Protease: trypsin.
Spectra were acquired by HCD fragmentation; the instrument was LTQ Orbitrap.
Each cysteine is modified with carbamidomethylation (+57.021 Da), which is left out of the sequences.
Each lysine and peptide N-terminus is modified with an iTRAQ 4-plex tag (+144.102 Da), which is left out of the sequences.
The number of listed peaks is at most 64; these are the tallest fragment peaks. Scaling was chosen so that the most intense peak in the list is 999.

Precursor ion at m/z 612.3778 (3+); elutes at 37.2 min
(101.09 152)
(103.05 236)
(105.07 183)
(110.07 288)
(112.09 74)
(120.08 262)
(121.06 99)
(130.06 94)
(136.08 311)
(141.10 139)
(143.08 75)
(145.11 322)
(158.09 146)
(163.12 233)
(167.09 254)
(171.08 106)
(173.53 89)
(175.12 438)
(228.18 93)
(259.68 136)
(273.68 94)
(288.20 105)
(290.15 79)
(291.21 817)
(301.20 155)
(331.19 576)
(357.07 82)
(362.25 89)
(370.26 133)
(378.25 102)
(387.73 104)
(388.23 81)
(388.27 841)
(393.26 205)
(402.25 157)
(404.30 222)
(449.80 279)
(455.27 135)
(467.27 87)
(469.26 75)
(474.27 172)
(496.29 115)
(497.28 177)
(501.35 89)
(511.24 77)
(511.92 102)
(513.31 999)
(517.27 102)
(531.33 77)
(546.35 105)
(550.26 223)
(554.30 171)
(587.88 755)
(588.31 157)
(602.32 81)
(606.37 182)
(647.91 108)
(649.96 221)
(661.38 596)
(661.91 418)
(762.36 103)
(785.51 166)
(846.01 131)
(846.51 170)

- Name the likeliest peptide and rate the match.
  KEDLYLKPIQR [firm, 99%]

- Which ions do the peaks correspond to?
  - 175.12: y1
- 513.31: y4
- 785.51: y5
- 393.26: y5++
- 449.80: y6++
- 531.33: y7++
- 587.88: y8++
- 546.35: b2
- 273.68: b2++
- 661.38: b3
- 331.19: b3++
- 387.73: b4++
- 469.26: b5++
- 661.91: b7++
- 158.09: y1-NH3
- 496.29: y4-NH3
- 606.37: prec-H2O+++
- 370.26: KP internal
- 112.09: imm R-NH3
- 136.08: imm Y
- 145.11: intact tag

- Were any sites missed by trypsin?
  Missed sites: 1, after K1.